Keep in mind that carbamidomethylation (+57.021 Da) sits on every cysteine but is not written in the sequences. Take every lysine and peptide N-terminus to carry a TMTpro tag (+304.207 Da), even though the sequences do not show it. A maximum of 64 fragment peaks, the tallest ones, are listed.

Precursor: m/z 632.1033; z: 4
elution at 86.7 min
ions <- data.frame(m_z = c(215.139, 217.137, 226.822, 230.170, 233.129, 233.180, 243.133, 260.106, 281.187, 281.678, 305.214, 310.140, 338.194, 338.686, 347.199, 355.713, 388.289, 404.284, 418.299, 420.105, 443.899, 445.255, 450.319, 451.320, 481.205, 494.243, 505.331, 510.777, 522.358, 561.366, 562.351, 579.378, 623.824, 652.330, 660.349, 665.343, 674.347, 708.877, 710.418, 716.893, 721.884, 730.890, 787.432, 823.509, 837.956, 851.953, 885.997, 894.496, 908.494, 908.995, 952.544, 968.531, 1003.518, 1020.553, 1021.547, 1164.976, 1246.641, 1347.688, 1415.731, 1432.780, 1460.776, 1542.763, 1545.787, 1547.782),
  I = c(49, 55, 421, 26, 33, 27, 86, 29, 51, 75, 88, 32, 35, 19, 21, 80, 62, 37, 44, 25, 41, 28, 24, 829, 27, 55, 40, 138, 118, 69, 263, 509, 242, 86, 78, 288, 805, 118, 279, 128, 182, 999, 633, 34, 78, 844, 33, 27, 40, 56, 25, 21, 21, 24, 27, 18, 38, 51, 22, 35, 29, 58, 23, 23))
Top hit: IERGEMPETLLEIMQK (confidence 99%)
Modifications: only the fixed ones; Elemental formula: C98[13C]14H191N23[15N]4O33S2; Monoisotopic mass: 2524.3890 Da; Error: -1.9 ppm; Explained intensity: 79%; Bonds covered: 11 of 15; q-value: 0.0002; Observed mass: 2524.384 Da
Fragment matches: 215.139 = internal TL, 243.133 = internal LE, 260.106 = internal MQ, 281.678 = y2-NH3^2, 305.214 = intact tag, 347.199 = y3-NH3^2, 355.713 = y3^2, 418.299 = b1, 445.255 = b5^2, 451.320 = y1, 510.777 = b6^2, 561.366 = y2-H2O, 562.351 = y2-NH3, 579.378 = y2, 623.824 = b8^2, 665.343 = b9-H2O^2, 674.347 = b9^2, 710.418 = y3, 721.884 = b10-H2O^2, 730.890 = b10^2, 787.432 = b11^2, 823.509 = y4, 851.953 = b12^2, 908.494 = b13^2, 908.995 = b13^2 iso1, 952.544 = y5, 1003.518 = b6-NH3, 1020.553 = b6, 1246.641 = b8, 1347.688 = b9, 1432.780 = a10, 1460.776 = b10

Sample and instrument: Digestion of the proteins employed trypsin. The data come from Orbitrap Fusion Lumos.